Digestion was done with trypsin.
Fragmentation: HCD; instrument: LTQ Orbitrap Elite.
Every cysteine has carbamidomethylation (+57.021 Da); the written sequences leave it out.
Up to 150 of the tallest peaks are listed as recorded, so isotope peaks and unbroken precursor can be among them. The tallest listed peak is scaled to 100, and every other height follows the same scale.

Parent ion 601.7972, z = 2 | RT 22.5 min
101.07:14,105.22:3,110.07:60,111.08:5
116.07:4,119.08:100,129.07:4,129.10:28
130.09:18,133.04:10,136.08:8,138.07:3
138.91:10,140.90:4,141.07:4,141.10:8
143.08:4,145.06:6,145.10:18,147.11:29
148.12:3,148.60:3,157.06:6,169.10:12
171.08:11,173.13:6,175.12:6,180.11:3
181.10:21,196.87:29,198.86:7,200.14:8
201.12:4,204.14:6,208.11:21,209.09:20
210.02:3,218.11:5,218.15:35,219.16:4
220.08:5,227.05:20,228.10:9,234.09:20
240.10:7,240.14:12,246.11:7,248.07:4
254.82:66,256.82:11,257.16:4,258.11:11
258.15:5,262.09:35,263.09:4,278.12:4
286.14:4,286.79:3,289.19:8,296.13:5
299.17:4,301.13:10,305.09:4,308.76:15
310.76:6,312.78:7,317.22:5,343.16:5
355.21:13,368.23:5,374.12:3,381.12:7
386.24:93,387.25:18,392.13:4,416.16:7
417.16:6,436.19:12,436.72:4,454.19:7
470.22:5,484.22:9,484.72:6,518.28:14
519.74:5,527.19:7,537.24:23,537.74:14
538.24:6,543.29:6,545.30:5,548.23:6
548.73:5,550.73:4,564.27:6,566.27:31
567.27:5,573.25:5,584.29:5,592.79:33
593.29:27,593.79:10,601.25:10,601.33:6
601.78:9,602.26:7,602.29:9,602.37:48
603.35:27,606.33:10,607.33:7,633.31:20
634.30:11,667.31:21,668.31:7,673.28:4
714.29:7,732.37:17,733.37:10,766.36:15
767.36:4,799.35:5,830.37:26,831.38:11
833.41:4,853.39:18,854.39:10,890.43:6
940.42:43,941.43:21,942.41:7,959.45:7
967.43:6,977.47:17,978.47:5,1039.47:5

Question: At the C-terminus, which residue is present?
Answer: Lysine (K).

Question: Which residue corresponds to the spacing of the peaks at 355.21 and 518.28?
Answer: Gap of 163.07 observed, consistent with residue mass 163.06 for tyrosine (Y).

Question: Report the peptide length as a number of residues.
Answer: Peptide length = 11 residues.

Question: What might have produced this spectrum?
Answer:
* QPSGTVDYHAK (99%)

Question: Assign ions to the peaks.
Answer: a1 101.07, imm. H 110.07, imm. H 13C 111.08, y1-H2O 129.10, y1-NH3 130.09, imm. Y 136.08, y1 147.11, y1 13C 148.12, y2-H2O 200.14, y2-NH3 201.12, b2-H2O 208.11, b2-NH3 209.09, y2 218.15, y2 13C 219.16, SGT-H2O internal 228.10, GTV-H2O internal 240.14, SGT internal 246.11, GTV internal 258.15, b3-NH3 296.13, PSGT internal 343.16, y3 355.21, DYH internal 416.16, y8-H2O(2+) 436.72, b5-NH3 454.19, b9-H2O(2+) 484.22, b9-H2O(2+) 13C 484.72, y4 518.28, b10-H2O(2+) 519.74, precursor-H2O(2+) 592.79, precursor-H2O(2+) 13C 593.29, precursor-H2O(2+) 13C2 593.79, y5 633.31, b7-H2O 667.31, b7-H2O 13C 668.31, y6 732.37, y6 13C 733.37, b8-H2O 830.37, b8-H2O 13C 831.38, y7 833.41, y8 890.43, y9-H2O 959.45, b9-H2O 967.43, y9 977.47, y9 13C 978.47, b10-NH3 1039.47
Apparently also in the isolation window: TCSSCGYPAAK (2+), giving b2 262.09, y3 289.19, y4 386.24, y6 606.33, y7 766.36, y8 853.39, y9 940.42